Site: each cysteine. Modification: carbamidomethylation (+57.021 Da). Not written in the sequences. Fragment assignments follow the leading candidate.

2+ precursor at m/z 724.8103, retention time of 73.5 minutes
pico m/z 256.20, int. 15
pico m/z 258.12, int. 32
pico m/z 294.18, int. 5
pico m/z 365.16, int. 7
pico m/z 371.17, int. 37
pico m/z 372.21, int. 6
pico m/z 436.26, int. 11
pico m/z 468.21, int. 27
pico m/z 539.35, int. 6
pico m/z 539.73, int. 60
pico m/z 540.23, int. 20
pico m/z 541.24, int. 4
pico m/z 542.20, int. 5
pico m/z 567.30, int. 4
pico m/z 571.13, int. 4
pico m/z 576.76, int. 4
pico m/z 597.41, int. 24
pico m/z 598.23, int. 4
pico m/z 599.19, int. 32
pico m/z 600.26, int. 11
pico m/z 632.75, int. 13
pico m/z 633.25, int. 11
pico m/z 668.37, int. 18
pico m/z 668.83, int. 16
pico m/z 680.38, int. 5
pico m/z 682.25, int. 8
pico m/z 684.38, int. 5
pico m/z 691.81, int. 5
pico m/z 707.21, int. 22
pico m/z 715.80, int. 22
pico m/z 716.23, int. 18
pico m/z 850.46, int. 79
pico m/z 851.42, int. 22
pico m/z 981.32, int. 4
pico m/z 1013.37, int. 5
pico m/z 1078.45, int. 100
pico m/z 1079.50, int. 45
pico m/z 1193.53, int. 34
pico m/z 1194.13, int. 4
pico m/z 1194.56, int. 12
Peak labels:
256.20 b3
294.18 y2
365.16 y3
371.17 b4
372.21 b4 iso1
436.26 y4
468.21 b5
539.73 y10^2
567.30 y5
571.13 a6
597.41 y11^2
599.19 b6
600.26 b6 iso1
632.75 y12^2
668.37 y13^2 or a7
682.25 y6
715.80 prec-18^2
850.46 y8
851.42 y8 iso1
981.32 y9
1013.37 b10
1078.45 y10
1079.50 y10 iso1
1193.53 y11
Assignment: (ac)-AAADPMPADMAAM(ox)K
Confidence: 99%
Close rivals: nothing close
Modifications: acetylation on the N-terminus and oxidation on M13
Elemental formula: C59H97N15O21S3
Precursor mass error: -5.9 ppm
Backbone bonds with an ion: 10 of 13
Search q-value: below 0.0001
Organism: Prymnesium parvum
Measured neutral mass: 1447.606 Da
Order taken from the database: A1-A2, P7-A8, M13-K14

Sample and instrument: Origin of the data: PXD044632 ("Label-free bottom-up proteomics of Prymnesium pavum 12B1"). Sample organism: Prymnesium parvum. Conditions of this sample: strain: 12B1; material: lyophilized cell pellet; extract: tryptic peptides (urea/SDS lysate). The proteins were cleaved with trypsin. Fragmentation was carried out by CID, with Orbitrap Fusion as the instrument. Low-resolution MS/MS; allow 0.5 m/z on fragment masses.